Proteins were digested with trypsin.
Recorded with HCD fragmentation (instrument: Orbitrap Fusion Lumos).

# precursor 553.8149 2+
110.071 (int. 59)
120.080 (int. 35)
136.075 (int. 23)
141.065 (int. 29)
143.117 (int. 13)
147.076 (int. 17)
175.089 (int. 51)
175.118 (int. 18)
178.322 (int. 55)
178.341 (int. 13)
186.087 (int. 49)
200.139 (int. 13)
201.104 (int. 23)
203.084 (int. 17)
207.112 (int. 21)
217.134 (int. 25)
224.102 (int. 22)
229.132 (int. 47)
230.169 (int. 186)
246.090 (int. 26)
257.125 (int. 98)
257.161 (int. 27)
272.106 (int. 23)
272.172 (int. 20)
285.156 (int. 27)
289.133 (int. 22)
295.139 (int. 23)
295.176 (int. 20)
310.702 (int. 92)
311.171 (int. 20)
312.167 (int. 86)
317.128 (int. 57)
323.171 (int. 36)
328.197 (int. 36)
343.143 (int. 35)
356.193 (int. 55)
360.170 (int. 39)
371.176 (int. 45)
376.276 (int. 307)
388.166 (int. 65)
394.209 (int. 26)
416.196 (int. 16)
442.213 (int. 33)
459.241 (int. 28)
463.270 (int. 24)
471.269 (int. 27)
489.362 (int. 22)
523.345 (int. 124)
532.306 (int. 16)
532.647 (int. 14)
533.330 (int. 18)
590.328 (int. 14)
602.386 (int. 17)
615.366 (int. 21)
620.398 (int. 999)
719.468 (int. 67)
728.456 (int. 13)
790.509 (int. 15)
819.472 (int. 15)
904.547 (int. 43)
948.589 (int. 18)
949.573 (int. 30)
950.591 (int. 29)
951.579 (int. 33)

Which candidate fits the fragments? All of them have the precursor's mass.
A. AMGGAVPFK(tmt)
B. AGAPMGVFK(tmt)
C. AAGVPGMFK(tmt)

Best fit: A

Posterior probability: 99%
Peak annotations: {"imm. F": 120.08, "a2": 175.09, "internal GGA": 186.09, "b2": 203.08, "cleaved tag": 230.17, "internal MGG": 246.09, "internal GGAV": 285.16, "a4": 289.13, "b4": 317.13, "a5": 360.17, "y1": 376.28, "b5": 388.17, "y2": 523.35, "y3-H2O": 602.39, "y3": 620.40, "y4": 719.47, "y5": 790.51, "y7": 904.55}